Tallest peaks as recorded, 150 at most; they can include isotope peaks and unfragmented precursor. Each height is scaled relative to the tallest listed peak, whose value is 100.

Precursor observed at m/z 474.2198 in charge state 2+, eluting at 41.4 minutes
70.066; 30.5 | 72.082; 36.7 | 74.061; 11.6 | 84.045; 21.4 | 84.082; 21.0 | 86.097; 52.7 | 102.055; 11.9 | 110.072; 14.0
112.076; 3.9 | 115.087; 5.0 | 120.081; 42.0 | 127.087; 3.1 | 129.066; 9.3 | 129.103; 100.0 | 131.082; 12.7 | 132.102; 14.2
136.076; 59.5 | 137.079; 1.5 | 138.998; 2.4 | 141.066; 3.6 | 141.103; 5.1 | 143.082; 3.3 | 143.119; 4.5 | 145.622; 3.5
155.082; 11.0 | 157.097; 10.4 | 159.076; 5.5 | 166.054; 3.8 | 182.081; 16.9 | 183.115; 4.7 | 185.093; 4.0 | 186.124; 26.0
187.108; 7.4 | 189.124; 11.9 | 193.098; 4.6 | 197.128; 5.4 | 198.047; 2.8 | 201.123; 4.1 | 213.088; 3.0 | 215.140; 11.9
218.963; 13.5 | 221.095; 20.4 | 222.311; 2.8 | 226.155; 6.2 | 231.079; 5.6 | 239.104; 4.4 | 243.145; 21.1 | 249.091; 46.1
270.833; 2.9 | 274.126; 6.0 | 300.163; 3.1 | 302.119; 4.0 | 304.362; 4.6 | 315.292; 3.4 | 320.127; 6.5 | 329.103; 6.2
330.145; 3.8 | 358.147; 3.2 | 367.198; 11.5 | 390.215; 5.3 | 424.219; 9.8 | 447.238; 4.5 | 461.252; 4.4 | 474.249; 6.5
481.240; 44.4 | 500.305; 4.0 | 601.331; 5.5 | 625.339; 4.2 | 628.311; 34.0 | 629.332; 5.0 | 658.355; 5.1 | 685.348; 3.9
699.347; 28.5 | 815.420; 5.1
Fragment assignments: 182.081 y1 +Y; 239.104 y2 +G; 367.198 y3 +K; 424.219 y4 +G; 481.240 y5 +G; 628.311 y6 +F; 699.347 y7 +A; 249.091 b2 +M[+15.9949]T; 320.127 b3 +A; 185.093 b2-64; 231.079 b2-18; 302.119 b3-18; 221.095 a2; 243.145 internal GGK; 390.215 internal FGGK; 74.061 imm. T; 84.082 imm. K-17; 120.081 imm. F; 136.076 imm. Y; 137.079 imm. Y M+1
Proposed peptide: M[+15.9949]TAFGGKGY (secure, 99%)
Precursor error: +3.4 ppm; Intensity explained: 42%; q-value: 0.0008; Species: Homo sapiens

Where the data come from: Species sampled: Homo sapiens. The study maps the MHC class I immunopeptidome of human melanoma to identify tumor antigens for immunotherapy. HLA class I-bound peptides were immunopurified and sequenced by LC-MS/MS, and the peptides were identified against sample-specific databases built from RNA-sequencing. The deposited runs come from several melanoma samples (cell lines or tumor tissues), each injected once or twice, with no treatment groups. Recorded for this sample: extract: MHC class I immunoprecipitated peptides. Digestion protocol: none (no protease). Note that the instrument was orbitrap.